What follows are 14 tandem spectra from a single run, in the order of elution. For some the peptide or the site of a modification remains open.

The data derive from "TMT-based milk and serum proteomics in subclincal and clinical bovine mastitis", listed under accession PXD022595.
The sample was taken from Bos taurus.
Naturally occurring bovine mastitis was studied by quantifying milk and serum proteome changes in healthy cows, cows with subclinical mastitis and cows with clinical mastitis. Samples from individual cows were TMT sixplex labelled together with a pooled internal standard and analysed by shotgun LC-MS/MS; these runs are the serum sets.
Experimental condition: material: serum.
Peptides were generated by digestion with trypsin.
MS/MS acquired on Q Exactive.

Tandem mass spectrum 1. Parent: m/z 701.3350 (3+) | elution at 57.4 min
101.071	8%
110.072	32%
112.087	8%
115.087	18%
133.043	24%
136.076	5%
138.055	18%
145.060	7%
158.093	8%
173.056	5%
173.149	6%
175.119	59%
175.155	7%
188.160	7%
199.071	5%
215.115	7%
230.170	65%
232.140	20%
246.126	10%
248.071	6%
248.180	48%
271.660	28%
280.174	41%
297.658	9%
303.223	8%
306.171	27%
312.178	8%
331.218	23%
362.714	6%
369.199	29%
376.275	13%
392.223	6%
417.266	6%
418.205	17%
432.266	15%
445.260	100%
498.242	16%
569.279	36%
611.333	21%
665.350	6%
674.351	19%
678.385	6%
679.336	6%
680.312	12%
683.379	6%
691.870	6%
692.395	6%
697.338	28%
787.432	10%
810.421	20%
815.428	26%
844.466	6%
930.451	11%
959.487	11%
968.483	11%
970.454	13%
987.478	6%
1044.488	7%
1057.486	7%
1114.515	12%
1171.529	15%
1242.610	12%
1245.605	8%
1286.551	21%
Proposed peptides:
#1 (+229.16)-TNPC(+57.02)LN(+0.98)GGSC(+57.02)LQAEGHR isolated at M+1 (90%)
Source protein: Coagulation factor XII (F12, P98140)
Identified fragments:
b2	445.260
cleaved tag	230.170
y1	175.119
y5	569.279
immonium H	110.072
y3	369.199
y6	697.338
b5	815.428
immonium C(cam)	133.043
b1	331.218
y12	1286.551
y7	810.421
y4	498.242
y11	1171.529
y8	970.454
y6-NH3	680.312
y10	1114.515
a7	959.487
b6	930.451
a5	787.432
y1-NH3	158.093
a1	303.223
immonium R-NH3	112.087
immonium Q	101.071
y2	312.178
y9	1057.486
int(GS)	145.060
a2	417.266
b7	987.478
int(SC(+57.02))	248.071
int(N(+0.98)G)	173.056

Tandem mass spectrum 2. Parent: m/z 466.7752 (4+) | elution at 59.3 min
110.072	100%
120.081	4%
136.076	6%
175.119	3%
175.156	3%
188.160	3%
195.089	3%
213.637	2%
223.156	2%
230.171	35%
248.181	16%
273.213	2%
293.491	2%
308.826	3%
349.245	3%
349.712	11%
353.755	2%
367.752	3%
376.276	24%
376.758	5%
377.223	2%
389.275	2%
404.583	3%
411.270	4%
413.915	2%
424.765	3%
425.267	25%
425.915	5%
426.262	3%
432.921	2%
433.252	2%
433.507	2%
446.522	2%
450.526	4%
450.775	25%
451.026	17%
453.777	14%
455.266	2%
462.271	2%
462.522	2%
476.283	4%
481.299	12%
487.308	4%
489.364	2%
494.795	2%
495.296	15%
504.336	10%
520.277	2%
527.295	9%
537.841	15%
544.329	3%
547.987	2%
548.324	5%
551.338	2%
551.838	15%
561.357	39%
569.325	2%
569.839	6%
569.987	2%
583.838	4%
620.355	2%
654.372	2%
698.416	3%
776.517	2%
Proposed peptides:
#1 (+229.16)-FK(+229.16)N(+0.98)GM(+15.99)LHGQK(+229.16) (98%)
Source protein: Beta-2-glycoprotein 1 (APOH, P17690)
Identified fragments:
immonium H	110.072
y3	561.357
cleaved tag	230.171
b3++	425.267
p-CH4SO++++	450.775
y1	376.276
p-CH4SO++++ iso1	451.026
b4++	453.777
y4++	349.712
y2	504.336
b5++	527.295
b6++	583.838
immonium F	120.081
y2-NH3	487.308
y4	698.416
int(HG)	195.089
y3-NH3	544.329
a1	349.245
b2++	367.752
p-H2O++++	462.271
p-NH3++++	462.522

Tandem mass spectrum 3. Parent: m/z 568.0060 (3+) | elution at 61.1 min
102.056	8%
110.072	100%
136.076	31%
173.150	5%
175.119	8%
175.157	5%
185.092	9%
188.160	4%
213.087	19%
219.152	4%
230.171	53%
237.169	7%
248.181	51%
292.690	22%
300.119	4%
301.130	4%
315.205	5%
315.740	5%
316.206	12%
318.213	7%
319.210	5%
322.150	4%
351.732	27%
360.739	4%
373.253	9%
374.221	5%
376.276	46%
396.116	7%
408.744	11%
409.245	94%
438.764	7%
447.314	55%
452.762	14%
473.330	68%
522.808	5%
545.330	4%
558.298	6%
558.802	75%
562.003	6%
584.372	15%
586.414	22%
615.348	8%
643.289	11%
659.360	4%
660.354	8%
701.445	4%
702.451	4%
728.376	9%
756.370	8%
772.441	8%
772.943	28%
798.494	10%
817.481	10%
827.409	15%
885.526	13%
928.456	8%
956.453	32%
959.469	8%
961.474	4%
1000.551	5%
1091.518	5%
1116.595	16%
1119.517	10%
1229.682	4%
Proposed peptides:
#1 (+229.16)-K(+229.16)DDSPDLPK(+229.16) (99%)
Source protein: Albumin (ALB, P02769); Cleavage: one end was not made by the enzyme
Identified fragments:
b3++	409.245
b6++	558.802
y2	473.330
cleaved tag	230.171
y1	376.276
b2++	351.732
y3	586.414
int(PD)	213.087
b6	1116.595
b4++	452.762
y6	885.526
b3	817.481
y5	798.494
int(SP)	185.092
b7++	615.348
y2++	237.169
p-H2O+++	562.003
y8++	558.298
y7	1000.551
b7	1229.682
b2	702.451
y4	701.445
int(DSP)	300.119

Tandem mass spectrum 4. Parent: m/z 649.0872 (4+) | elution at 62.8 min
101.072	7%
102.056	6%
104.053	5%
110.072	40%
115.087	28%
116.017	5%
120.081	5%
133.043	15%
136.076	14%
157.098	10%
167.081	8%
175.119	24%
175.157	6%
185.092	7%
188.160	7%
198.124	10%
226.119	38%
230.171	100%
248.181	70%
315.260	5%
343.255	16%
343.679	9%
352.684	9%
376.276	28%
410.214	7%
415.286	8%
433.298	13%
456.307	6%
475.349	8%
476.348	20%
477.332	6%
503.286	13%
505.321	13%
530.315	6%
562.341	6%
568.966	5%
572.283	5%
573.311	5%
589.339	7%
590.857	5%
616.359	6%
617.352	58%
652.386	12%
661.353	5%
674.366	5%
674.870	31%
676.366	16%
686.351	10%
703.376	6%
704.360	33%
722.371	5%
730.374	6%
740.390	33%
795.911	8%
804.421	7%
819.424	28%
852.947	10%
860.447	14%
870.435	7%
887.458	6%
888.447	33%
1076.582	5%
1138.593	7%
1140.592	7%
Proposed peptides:
#1 (+229.16)-LC(+57.02)NSPSPQMN(+0.98)GK(+229.16)PC(+57.02)EGK(+229.16) isolated at M+1 (90%)
Source protein: Thrombospondin-1 (THBS1, Q28178)
Identified fragments:
cleaved tag	230.171
y7++	617.352
b6	888.447
y9++	740.390
b4	704.360
y8++	674.870
y1	376.276
y5	819.424
a4	676.366
b1	343.255
immonium C(cam)	133.043
a6	860.447
y2	433.298
b2	503.286
b4-H2O	686.351
y11++	852.947
y4-H2O++	352.684
y10-NH3++	795.911
y2-H2O	415.286
immonium Q	101.072
a3	589.339
b6-H2O	870.435
y5++	410.214
y10++	804.421
b12++	887.458
y3	562.341
immonium E	102.056
int(N(+0.98)GK(+229.16))	530.315
y11+++	568.966
int(MN(+0.98)GK(+229.16))	661.353
a1	315.260
y4	722.371
immonium M	104.053

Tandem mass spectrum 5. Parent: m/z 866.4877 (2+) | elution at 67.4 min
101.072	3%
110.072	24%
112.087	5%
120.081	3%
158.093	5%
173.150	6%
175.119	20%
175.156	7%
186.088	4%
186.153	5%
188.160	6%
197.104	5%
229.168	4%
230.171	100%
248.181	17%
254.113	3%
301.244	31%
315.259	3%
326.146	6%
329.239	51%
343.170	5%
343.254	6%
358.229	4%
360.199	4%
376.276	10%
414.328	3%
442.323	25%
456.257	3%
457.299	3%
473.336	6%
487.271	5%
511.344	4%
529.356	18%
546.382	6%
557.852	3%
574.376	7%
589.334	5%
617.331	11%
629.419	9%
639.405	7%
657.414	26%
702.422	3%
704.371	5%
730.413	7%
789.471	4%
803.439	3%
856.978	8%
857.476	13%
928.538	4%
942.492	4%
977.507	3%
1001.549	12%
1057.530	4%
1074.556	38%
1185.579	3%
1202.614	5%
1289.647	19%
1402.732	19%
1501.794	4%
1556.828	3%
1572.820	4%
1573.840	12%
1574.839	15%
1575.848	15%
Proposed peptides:
#1 (+229.16)-INC(+57.02)IPDQSPTK(+229.16) isolated at M+1 (70%)
#2 something else (30%)
Identified fragments:
cleaved tag	230.171
p-NH3++	857.476
y7	1001.549
b3	617.331
y1	376.276
p-H2O++	856.978
y3	574.376
b4	730.413
b1	343.254
a3	589.334
b6	942.492
y5	789.471
a4	702.422
immonium Q	101.072
a1	315.259
b2	457.299

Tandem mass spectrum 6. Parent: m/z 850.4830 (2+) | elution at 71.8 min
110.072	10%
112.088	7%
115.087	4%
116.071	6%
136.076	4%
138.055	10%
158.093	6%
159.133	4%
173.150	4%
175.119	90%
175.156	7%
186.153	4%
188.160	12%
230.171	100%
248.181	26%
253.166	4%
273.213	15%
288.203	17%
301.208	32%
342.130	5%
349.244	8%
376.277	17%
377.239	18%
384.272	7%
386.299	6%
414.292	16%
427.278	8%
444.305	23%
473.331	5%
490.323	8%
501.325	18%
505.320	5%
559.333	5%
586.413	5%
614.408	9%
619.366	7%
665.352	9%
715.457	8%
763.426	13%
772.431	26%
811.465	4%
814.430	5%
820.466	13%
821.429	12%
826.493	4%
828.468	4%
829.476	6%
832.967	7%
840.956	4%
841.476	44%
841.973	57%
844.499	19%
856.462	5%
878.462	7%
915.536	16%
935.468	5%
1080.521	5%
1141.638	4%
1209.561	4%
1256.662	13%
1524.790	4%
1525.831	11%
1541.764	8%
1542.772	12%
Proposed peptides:
#1 (+229.16)-ALSLTEAPEDLRR (99%)
Cleavage: one end was not made by the enzyme
Identified fragments:
cleaved tag	230.171
y1	175.119
p-NH3++	841.973
p-H2O++	841.476
b1	301.208
y3	444.305
b6	844.499
b3	501.325
b2	414.292
b7	915.536
a1	273.213
b12++	763.426
b10	1256.662
b4	614.408
b5	715.457
y3-NH3	427.278
immonium R-NH3	112.088
y1-NH3	158.093
a2	386.299
int(PED)	342.130
a3	473.331
y7	856.462
y4	559.333
a4	586.413
b9	1141.638
b6-H2O	826.493

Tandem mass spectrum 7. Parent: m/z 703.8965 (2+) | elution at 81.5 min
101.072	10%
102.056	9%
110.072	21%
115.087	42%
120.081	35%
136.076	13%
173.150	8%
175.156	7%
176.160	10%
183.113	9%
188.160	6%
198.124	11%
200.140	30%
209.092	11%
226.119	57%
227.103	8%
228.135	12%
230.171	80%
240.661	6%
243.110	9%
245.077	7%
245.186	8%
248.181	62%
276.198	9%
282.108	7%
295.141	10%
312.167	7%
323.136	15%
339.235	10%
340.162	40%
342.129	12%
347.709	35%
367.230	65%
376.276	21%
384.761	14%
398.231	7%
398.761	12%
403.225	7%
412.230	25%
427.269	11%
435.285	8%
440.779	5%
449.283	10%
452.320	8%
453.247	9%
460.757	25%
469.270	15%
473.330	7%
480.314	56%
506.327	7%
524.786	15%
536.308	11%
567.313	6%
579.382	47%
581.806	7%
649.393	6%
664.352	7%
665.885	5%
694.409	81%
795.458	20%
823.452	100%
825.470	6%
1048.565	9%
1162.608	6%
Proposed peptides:
#1 (+229.16)-HLVDEPQNLI (99%)
Source protein: Albumin (ALB, P02769); Cleavage: one end was not made by the enzyme
Identified fragments:
b5	823.452
b4	694.409
cleaved tag	230.171
b1	367.230
b2	480.314
b3	579.382
int(PQN)	340.162
b5++	412.230
b6++	460.757
immonium H	110.072
a5	795.458
b7++	524.786
int(DEP)	342.129
a1	339.235
immonium Q	101.072
b7	1048.565
immonium E	102.056
int(PQNL)	453.247
y2	245.186
a2	452.320
b5-H2O++	403.225
b8++	581.806
b8	1162.608
y5-NH3	567.313

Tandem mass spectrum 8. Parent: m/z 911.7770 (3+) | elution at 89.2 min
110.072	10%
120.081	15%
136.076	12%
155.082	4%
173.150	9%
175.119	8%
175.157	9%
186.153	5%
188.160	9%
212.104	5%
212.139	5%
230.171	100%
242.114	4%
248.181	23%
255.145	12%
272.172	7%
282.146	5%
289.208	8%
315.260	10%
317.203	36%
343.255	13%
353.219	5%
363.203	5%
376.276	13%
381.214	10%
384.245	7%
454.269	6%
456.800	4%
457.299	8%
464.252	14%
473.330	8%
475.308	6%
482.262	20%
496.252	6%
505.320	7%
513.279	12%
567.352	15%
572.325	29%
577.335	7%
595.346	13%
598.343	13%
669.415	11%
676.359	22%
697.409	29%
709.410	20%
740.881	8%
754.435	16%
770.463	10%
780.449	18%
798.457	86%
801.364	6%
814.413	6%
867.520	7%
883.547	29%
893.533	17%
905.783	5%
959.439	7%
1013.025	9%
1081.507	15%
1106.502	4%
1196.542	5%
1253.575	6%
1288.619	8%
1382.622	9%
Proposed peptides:
#1 (+229.16)-INN(+0.98)C(+57.02)K(+229.16)FDEFFSAGC(+57.02)APGSPR (98%)
Source protein: Serotransferrin (TF, Q29443)
Identified fragments:
cleaved tag	230.171
b3	572.325
b7++	676.359
y17++	1081.507
immonium F	120.081
b1	343.255
y2-NH3	255.145
y5	513.279
a1	315.260
y13	1382.622
y1	175.119
b8++	740.881
b2	457.299
y2	272.172
y10	959.439
y8	801.364
b9++	814.413
y12	1253.575
y5-NH3	496.252
p-H2O+++	905.783
int(PGS)	242.114
y11	1106.502

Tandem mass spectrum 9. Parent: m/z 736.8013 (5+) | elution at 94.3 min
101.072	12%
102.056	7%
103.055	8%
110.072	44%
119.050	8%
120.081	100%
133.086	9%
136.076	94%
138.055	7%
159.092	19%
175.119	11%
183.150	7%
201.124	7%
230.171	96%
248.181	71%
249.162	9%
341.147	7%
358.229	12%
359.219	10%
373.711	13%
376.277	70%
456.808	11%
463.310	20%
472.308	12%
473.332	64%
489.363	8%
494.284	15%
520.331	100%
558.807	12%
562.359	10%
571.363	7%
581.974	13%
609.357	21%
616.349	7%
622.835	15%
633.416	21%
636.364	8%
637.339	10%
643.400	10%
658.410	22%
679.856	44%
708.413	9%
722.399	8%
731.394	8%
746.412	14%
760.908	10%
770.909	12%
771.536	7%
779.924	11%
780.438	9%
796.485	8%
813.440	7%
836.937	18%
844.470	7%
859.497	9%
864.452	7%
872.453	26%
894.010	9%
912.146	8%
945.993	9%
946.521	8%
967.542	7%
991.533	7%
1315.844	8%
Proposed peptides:
#1 (+229.16)-ELHHLQEQNLSNAFLDK(+229.16)EEFYIGSK(+229.16) isolated at M+3 (99%)
Source protein: ferroxidase (CP, A0AAA9T0U0)
Identified fragments:
immonium F	120.081
y3	520.331
cleaved tag	230.171
immonium Y	136.076
y1	376.277
immonium H	110.072
b9++	679.856
b13++	872.453
y4	633.416
b3	609.357
y2	463.310
b12++	836.937
b6++	494.284
b8++	622.835
b4	746.412
b13+++	581.974
b4++	373.711
immonium Q	101.072
b7++	558.807
b11-H2O++	770.909
b11++	779.924
b1	359.219
y11++	894.010
b14++	945.993
b5	859.497
b19+++	912.146
y5	796.485
int(LS)	201.124
y12++	967.542
immonium E	102.056
int(K(+229.16)EE)	616.349

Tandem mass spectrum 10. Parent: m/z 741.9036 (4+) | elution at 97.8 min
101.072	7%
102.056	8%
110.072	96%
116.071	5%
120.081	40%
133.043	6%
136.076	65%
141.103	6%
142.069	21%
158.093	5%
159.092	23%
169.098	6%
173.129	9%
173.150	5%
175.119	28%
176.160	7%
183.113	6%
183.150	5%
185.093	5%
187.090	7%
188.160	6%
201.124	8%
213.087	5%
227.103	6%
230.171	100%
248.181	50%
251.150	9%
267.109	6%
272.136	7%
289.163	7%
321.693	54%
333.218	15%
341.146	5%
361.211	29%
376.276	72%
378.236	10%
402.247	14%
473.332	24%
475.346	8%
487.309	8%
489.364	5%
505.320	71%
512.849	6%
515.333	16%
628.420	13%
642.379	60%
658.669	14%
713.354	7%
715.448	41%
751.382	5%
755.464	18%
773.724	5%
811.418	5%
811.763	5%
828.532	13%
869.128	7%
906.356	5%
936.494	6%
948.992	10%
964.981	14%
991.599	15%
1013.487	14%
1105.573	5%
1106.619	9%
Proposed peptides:
#1 (+229.16)-MP(+15.99)CTEDYLSLILNRLCVLHEK(+229.16) (45%)
#2 (+229.16)-M(+15.99)PCTEDYLSLILNRLCVLHEK(+229.16) (30%)
#3 something else (25%)
The doubt is over which residue is modified.
Identified fragments for the first candidate:
cleaved tag	230.171
immonium H	110.072
y1	376.276
y2	505.320
immonium Y	136.076
y3	642.379
y3++	321.693
b1	361.211
y4	755.464
a1	333.218
y4++	378.236
int(LH)	251.150
int(LS-CO)	173.129
immonium E	102.056
y2-H2O	487.309
int(LS)	201.124
int(HE)	267.109
int(LS-H2O)	183.113
b17++	1105.573

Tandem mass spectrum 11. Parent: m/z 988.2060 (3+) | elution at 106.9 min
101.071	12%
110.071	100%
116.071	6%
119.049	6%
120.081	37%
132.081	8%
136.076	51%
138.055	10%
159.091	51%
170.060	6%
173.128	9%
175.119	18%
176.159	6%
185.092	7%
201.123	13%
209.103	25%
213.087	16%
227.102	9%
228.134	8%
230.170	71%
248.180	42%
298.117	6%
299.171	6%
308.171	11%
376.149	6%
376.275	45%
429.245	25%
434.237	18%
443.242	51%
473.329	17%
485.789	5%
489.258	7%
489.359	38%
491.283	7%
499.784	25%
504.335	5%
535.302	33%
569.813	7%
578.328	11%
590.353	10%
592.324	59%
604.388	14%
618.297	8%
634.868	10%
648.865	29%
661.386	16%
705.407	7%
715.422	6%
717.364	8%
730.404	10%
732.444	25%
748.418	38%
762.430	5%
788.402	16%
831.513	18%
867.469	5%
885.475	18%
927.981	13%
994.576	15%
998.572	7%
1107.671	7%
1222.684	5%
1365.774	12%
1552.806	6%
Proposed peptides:
#1 (+229.16)-NFVASHIANILNSEDLYVQDLK(+229.16) isolated at M+1 (99%)
Source protein: Apolipoprotein B (APOB, E1BNR0)
Identified fragments:
immonium H	110.071
cleaved tag	230.170
b9++	592.324
b6++	443.242
immonium Y	136.076
y1	376.275
y2	489.359
b5	748.418
immonium F	120.081
b8++	535.302
b10++	648.865
b7++	499.784
y4	732.444
y5	831.513
b6-H2O++	434.237
b6	885.475
b4	661.386
y6	994.576
y3	604.388
b15++	927.981
immonium Q	101.071
b5-H2O	730.404
b3	590.353
int(NI)	228.134
b2	491.283
b11++	705.407
y11	1552.806
int(IAN)	299.171
y4-NH3	715.422
b6-H2O	867.469
y8	1222.684
b12++	762.430

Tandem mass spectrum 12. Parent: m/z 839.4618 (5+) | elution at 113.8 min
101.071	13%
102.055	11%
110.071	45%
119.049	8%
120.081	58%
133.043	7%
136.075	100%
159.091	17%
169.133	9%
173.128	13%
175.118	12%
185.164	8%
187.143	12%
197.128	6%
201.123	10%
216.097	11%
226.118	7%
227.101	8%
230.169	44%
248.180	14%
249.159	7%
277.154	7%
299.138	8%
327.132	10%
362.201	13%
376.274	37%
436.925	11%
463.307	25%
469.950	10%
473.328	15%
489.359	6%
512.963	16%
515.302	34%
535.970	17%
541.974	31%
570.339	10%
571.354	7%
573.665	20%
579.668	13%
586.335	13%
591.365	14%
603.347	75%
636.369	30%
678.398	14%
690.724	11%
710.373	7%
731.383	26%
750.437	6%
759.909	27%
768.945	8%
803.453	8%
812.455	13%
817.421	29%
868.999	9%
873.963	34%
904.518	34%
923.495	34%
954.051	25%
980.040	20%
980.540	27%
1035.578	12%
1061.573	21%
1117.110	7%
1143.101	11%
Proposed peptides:
#1 (+229.16)-VADAHLDK(+229.16)VESIAVYYLVLDVK(+229.16)ESDC(+57.02)PVLSR isolated at M+2 (99%)
Identified fragments:
immonium Y	136.075
b13+++	603.347
immonium H	110.071
cleaved tag	230.169
y13++	873.963
b13++	904.518
b3	515.302
y14++	923.495
b11+++	541.974
b14+++	636.369
y12++	817.421
y15++ iso1	980.540
y11++	759.909
y6	731.383
b14++	954.051
y16++	1061.573
y15++	980.040
b10+++	512.963
b11++	812.455
b12+++	579.668
b4	586.335
b5++	362.201
int(SI-CO)	173.128
b15++	1035.578
y1	175.118
b8+++	436.925
y17++	1143.101
immonium E	102.055
b15+++	690.724
b9+++	469.950
int(YY)	327.132
int(SI)	201.123
b12++	868.999
int(PV-CO)	169.133
b11-H2O++	803.453
int(YY-CO)	299.138
b10++	768.945
int(YL-CO)	249.159
y10++	710.373
int(YL)	277.154
y5	571.354
immonium C(cam)	133.043
b16++	1117.110
int(PV)	197.128

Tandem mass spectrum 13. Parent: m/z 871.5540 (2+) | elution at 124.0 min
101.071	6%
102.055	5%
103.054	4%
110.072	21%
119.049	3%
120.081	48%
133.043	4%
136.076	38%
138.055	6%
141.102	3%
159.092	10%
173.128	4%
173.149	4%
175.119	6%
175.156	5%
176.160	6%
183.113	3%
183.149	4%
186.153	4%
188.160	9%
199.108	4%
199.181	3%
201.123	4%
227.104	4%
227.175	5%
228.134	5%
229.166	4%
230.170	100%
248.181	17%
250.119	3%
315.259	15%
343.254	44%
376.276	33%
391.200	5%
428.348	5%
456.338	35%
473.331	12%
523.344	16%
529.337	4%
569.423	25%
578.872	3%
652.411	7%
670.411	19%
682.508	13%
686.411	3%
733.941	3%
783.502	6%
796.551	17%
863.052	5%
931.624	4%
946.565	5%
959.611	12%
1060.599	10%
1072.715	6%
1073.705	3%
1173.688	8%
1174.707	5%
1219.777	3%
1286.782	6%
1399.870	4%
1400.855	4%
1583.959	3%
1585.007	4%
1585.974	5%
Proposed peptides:
#1 (+229.16)-LILLNYIFFK(+229.16) (99%)
Cleavage: one end was not made by the enzyme
Identified fragments:
cleaved tag	230.170
immonium F	120.081
b1	343.254
immonium Y	136.076
b2	456.338
y1	376.276
b3	569.423
y3	670.411
b5	796.551
y2	523.344
a1	315.259
b4	682.508
b6	959.611
y6	1060.599
y7	1173.688
y8	1286.782
y4	783.502
int(LNY)	391.200
y5	946.565
int(LN)	228.134
int(IL)	227.175
a2	428.348
p-NH3++	863.052
y9	1399.870
a6	931.624
int(IL-CO)	199.181
b8	1219.777

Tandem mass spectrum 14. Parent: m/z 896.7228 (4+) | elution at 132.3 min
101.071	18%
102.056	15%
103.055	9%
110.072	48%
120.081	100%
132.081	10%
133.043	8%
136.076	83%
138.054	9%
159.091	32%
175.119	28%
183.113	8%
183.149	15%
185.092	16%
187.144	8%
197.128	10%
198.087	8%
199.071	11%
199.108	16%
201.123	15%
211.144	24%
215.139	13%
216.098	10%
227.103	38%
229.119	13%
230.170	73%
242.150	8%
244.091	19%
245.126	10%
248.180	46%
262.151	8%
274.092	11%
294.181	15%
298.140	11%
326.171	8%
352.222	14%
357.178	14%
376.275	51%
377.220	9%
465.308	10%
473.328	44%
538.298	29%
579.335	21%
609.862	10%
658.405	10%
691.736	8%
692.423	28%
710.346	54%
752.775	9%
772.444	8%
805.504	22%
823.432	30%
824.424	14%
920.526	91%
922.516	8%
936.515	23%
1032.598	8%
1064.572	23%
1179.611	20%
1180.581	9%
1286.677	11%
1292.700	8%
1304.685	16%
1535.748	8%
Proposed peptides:
#1 (+229.16)-TFTLLDPEASPLTTAFLN(+0.98)GALDGALLGDYLSR isolated at M+1 (85%)
#2 something else (15%)
Source protein: Peptidoglycan recognition protein 1 (PGLYRP2, E1BH94)
Identified fragments:
immonium F	120.081
b6	920.526
immonium Y	136.076
cleaved tag	230.170
y6	710.346
int(PE)	227.103
y7	823.432
y4	538.298
b4	692.423
y1	175.119
int(PL)	211.144
y10	1064.572
y8	936.515
b5	805.504
b3	579.335
y11	1179.611
int(N(+0.98)GA)	244.091
b10	1304.685
int(PE-CO)	199.108
int(SP)	185.092
immonium E	102.056
int(LS)	201.123
int(PL-CO)	183.149
int(LN(+0.98)GA)	357.178
int(LD)	229.119
int(TL)	215.139
b10-H2O	1286.677
int(PEA)	298.140
y2-NH3	245.126
int(TL-H2O)	197.128
int(GAL)	242.150
int(TL-CO)	187.144
y2	262.151
int(LDP)	326.171
int(LS-H2O)	183.113